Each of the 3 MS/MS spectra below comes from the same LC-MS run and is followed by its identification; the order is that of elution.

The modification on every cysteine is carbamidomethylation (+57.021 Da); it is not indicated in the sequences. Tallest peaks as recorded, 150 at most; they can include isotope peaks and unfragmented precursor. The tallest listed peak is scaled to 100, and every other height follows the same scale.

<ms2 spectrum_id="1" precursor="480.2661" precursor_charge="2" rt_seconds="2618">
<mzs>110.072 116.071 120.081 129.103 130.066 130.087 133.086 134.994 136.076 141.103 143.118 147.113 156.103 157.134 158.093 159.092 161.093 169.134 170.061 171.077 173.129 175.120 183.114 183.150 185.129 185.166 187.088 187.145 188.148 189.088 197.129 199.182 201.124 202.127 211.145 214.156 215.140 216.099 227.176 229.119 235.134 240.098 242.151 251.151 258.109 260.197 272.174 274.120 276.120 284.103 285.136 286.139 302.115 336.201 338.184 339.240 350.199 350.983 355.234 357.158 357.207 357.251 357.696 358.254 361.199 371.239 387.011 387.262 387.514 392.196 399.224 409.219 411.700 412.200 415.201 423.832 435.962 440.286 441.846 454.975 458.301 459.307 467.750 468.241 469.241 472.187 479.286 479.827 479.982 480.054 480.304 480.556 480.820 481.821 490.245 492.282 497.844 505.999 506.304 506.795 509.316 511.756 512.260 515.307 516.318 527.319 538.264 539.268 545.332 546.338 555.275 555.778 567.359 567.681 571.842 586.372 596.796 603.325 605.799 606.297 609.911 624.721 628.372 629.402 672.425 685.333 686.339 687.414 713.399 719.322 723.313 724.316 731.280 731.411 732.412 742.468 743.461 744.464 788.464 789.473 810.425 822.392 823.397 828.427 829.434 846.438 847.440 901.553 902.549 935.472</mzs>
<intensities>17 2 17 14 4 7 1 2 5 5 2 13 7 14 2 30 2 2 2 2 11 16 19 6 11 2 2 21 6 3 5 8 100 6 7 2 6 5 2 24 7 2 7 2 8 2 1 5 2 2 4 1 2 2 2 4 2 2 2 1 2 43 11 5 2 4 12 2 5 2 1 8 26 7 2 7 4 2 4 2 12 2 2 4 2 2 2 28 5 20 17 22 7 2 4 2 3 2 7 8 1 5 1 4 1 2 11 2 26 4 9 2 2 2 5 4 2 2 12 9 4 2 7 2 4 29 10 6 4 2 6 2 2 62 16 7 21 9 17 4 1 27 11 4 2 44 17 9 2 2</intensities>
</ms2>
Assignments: y1 +K = 147.113; y2 +L = 260.197; y3 +P = 357.251; y4 +T = 458.301; y5 +S = 545.332; y6 +W = 731.411; y7 +D = 846.438; b2 +LD = 229.119; b3 +W = 415.201; y1-H2O = 129.103; y1-NH3 = 130.087; y3-H2O = 339.240; y4-H2O = 440.286; y5-H2O = 527.319; y6-H2O = 713.399; y6-H2O++ = 357.207; y6-NH3++ = 357.696; y7-H2O = 828.427; a2 = 201.124; ST-CO internal = 161.093; ST-H2O internal = 171.077; PL-CO internal = 183.150; ST internal = 189.088; PL internal = 211.145; WS internal = 274.120; STP internal = 286.139; DW internal = 302.115; STPL internal = 399.224; immonium W = 159.092; a2 M+1 = 202.127; y3 M+1 = 358.254; y4 M+1 = 459.307; y5 M+1 = 546.338; y6 M+1 = 732.412; y7-H2O M+1 = 829.434; y7 M+1 = 847.440
Interpretation: LDWSTPLK
Posterior probability: 99%
Other possibilities: -
From protein: Rhophilin-1 (RHPN1, Q8TCX5)
Order not fixed by the main ion series: none

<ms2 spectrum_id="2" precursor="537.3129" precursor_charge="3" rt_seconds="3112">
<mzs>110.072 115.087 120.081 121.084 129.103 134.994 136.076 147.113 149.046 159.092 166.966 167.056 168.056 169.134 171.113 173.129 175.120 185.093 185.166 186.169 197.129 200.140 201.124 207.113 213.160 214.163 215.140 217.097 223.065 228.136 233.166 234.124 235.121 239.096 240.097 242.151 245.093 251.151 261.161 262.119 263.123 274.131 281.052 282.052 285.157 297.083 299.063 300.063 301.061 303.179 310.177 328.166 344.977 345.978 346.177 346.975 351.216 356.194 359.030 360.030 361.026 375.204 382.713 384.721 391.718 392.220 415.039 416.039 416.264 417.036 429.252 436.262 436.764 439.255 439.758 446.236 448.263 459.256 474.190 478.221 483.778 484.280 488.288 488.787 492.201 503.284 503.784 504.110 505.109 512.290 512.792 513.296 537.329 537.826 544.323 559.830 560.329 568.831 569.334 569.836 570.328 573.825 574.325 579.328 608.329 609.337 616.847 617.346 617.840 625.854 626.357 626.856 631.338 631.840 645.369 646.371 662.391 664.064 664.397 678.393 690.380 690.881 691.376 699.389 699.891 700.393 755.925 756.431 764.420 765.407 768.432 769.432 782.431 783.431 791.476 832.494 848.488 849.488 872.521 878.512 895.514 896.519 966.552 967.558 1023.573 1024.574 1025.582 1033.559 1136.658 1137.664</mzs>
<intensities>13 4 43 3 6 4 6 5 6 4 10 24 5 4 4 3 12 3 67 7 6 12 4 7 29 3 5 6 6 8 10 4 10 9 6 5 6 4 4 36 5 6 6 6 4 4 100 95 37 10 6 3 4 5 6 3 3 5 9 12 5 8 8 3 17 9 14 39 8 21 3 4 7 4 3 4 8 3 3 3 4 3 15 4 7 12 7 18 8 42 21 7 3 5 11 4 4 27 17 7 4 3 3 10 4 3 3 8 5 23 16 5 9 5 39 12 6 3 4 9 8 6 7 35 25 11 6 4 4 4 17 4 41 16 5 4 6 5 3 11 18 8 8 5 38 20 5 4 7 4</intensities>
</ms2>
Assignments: y1 +R = 175.120; y3 +GA = 303.179; y4 +I = 416.264; y5 +Q = 544.323; y6 +T = 645.369; y7 +H = 782.431; y7++ = 391.718; y8 +L = 895.514; y8++ = 448.263; y9 +A = 966.552; y9++ = 483.778; y10 +G = 1023.573; y10++ = 512.290; y11 +I = 1136.658; y11++ = 568.831; y12++ +N = 625.854; y13++ +F = 699.389; y14++ +L = 755.925; b2 +VL = 213.160; y7-H2O = 764.420; y7-NH3 = 765.407; y7-H2O++ = 382.713; y8-H2O++ = 439.255; y10-H2O++ = 503.284; y11-H2O++ = 559.830; y12-H2O++ = 616.847; y12-NH3++ = 617.346; y13-H2O++ = 690.380; b5-NH3 = 570.328; a2 = 185.166; IG internal = 171.113; NI-CO internal = 200.140; NI internal = 228.136; LF-CO internal = 233.166; FN-CO internal = 234.124; QI internal = 242.151; LH internal = 251.151; LF internal = 261.161; FN internal = 262.119; NIG internal = 285.157; NIGA internal = 356.194; LFN internal = 375.204; LFNI internal = 488.288; immonium H = 110.072; immonium F = 120.081; immonium F M+1 = 121.084; a2 M+1 = 186.169; b2 M+1 = 214.163; FN internal M+1 = 263.123; y7++ M+1 = 392.220; y8-H2O++ M+1 = 439.758; y9++ M+1 = 484.280; y10-H2O++ M+1 = 503.784; y10++ M+1 = 512.792; y10++ M+2 = 513.296; y11-H2O++ M+1 = 560.329; y11++ M+1 = 569.334; y11++ M+2 = 569.836; y12++ M+1 = 626.357; y12++ M+2 = 626.856; y6 M+1 = 646.371; y13-H2O++ M+1 = 690.881; y13++ M+1 = 699.891; y13++ M+2 = 700.393; y14++ M+1 = 756.431; y7 M+1 = 783.431; y8 M+1 = 896.519; y9 M+1 = 967.558; y10 M+1 = 1024.574; y10 M+2 = 1025.582; y11 M+1 = 1137.664
Interpretation: VLFNIGALHTQIGAR
Posterior probability: 99%
Other possibilities: -
From protein: Rhophilin-1 (RHPN1, Q8TCX5)
Order not fixed by the main ion series: G13-A14

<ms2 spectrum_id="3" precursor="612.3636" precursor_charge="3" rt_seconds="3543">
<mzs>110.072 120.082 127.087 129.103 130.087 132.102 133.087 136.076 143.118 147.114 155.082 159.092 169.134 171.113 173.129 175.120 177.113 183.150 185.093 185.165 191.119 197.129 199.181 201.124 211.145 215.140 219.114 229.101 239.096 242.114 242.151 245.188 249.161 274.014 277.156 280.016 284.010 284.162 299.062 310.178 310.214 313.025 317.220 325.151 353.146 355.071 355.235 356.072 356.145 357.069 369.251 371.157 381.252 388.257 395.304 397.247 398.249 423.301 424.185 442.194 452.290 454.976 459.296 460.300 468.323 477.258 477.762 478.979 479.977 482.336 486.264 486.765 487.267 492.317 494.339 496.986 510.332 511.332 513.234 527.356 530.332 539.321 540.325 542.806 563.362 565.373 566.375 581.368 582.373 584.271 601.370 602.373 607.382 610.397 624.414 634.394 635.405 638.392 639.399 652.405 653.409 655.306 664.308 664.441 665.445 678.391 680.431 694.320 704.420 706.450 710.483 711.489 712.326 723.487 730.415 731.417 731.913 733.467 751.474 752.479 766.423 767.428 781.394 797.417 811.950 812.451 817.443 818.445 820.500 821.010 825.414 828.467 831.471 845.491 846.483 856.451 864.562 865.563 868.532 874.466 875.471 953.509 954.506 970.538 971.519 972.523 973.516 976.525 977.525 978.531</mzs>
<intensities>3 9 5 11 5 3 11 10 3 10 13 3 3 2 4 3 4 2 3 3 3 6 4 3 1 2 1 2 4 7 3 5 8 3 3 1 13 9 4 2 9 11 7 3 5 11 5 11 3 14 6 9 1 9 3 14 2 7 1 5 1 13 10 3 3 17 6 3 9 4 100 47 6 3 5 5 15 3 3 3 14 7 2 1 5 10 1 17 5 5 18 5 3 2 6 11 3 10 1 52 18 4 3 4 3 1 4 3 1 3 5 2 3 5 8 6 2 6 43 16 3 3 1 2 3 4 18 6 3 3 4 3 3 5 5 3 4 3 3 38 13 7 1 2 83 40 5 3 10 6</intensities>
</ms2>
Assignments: y1 +K = 147.114; y3 +GL = 317.220; y4 +A = 388.257; y5 +A = 459.296; y6 +A = 530.332; y7 +A = 601.370; y8 +Q[Deamidated] = 730.415; y9 +S = 817.443; y10 +G = 874.466; y11 +P = 971.519; y11++ = 486.264; y12++ +I = 542.806; b2 +SP = 185.093; b3 +V = 284.162; b4 +L = 397.247; b5 +I = 510.332; b6 +A = 581.368; b7 +A = 652.405; b8 +V = 751.474; b9 +I = 864.562; y1-H2O = 129.103; y1-NH3 = 130.087; y10-H2O = 856.451; y11-H2O = 953.509; y11-H2O++ = 477.258; b5-H2O = 492.317; b6-H2O = 563.362; b7-H2O = 634.394; b8-H2O = 733.467; a4 = 369.251; a5 = 482.336; a7 = 624.414; PG-CO internal = 127.087; AV-CO internal = 143.118; PG internal = 155.082; PV-CO internal = 169.134; AV internal = 171.113; IP-CO internal = 183.150; PV internal = 197.129; IP internal = 211.145; PGS internal = 242.114; AAV internal = 242.151; PVL internal = 310.214; IAAV internal = 355.235; PGSQ[Deamidated] internal = 371.157; AVIP internal = 381.252; PVLI internal = 423.301; PGSQ[Deamidated]A internal = 442.194; PVLIA internal = 494.339; PGSQ[Deamidated]AA internal = 513.234; PVLIAA internal = 565.373; b4 M+1 = 398.249; y5 M+1 = 460.300; y11-H2O++ M+1 = 477.762; y11++ M+1 = 486.765; y11++ M+2 = 487.267; b5 M+1 = 511.332; PVLIAA internal M+1 = 566.375; b6 M+1 = 582.373; y7 M+1 = 602.373; b7 M+1 = 653.409; y8 M+1 = 731.417; b8 M+1 = 752.479; y9 M+1 = 818.445; b9 M+1 = 865.563; y10 M+1 = 875.471; y11-H2O M+1 = 954.506; y11 M+1 = 972.523
Interpretation: SPVLIAAVIPGSQ[Deamidated]AAAAGLK
Posterior probability: 99%
Other possibilities: -
From protein: Rhophilin-1 (RHPN1, Q8TCX5)
Order not fixed by the main ion series: S1-P2, G18-L19

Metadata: The sample material stems from Homo sapiens. Peptides were fragmented with HCD.